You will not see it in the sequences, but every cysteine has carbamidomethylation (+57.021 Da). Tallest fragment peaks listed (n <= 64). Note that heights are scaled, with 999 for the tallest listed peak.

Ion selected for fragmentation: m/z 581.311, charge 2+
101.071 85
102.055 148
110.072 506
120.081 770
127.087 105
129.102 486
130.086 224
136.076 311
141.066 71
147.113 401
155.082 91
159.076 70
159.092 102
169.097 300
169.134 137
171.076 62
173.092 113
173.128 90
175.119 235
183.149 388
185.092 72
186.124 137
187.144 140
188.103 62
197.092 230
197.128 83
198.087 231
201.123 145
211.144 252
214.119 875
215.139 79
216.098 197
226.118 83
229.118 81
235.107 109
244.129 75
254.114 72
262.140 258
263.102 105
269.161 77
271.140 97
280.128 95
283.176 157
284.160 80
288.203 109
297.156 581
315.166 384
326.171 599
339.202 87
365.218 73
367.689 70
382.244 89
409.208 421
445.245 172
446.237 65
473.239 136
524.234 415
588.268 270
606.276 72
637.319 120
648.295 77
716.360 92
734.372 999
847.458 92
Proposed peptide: VNTLPLN[Deamidated]FDK
Certainty: very high
PTMs: deamidation on N7
Chemical formula: C53H84N12O17
Cleavages seen: 8 of 9
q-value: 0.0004
Explained peaks: y1 147.11, y2 262.14, y3 409.21, y4 524.23, y5 637.32, y6 734.37, y6++ 367.69, y7 847.46, b2 214.12, b3 315.17, y1-H2O 129.10, y1-NH3 130.09, y2-H2O 244.13, y6-H2O 716.36, b2-NH3 197.09, b3-H2O 297.16, a2 186.12, int LP-CO 183.15, int TL-CO 187.14, int NT-CO 188.10, int TL-H2O 197.13, int NT-H2O 198.09, int LN[Deamidated]-CO 201.12, int LP 211.14, int TL 215.14, int NT 216.10, int LN[Deamidated] 229.12, int N[Deamidated]F-CO 235.11, int N[Deamidated]F 263.10, int PLN[Deamidated] 326.17, int PLN[Deamidated]F 473.24, int PLN[Deamidated]FD 588.27, immonium F 120.08

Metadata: Source organism: Rattus norvegicus. The sample: method: nanoLC-MS/MS, data-dependent acquisition, label-free. enzyme=trypsin.